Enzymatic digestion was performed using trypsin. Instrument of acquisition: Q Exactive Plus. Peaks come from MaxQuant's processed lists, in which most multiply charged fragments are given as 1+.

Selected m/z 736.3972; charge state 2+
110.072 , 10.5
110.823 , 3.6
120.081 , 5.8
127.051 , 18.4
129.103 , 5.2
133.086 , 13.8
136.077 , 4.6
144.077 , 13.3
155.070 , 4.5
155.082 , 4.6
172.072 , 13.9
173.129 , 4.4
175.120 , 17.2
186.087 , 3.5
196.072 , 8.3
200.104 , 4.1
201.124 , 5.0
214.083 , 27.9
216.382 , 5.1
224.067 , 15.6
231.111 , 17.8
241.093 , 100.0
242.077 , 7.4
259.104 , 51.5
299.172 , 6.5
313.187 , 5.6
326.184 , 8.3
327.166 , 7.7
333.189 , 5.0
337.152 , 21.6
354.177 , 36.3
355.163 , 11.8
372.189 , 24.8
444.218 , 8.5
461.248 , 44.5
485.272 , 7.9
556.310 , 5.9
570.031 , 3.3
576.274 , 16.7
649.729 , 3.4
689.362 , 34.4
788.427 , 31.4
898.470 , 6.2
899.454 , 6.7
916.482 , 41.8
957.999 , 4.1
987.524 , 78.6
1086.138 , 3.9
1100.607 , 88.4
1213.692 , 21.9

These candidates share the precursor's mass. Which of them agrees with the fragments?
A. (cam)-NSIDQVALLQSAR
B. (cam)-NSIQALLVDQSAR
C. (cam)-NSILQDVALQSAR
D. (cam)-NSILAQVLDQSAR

D; (cam)-NSILAQVLDQSAR. Ion matches (b and y): 9 for A, 10 for B, 11 for C and 15 for D.

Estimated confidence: probable
Interpreted peaks:
* 144.077 = a1
* 172.072 = b1
* 173.129 = int. SI-CO
* 175.120 = y1
* 200.104 = int. AQ
* 201.124 = int. SI
* 231.111 = a2
* 241.093 = b2-H2O
* 242.077 = b2-NH3
* 259.104 = b2
* 299.172 = int. AQV
* 313.187 = int. LAQ
* 333.189 = y3
* 354.177 = b3-H2O
* 355.163 = b3-NH3
* 372.189 = b3
* 444.218 = y4-NH3
* 461.248 = y4
* 485.272 = b4
* 556.310 = b5
* 576.274 = y5
* 689.362 = y6
* 788.427 = y7
* 898.470 = y8-H2O
* 899.454 = y8-NH3
* 916.482 = y8
* 987.524 = y9
* 1100.607 = y10
* 1213.692 = y11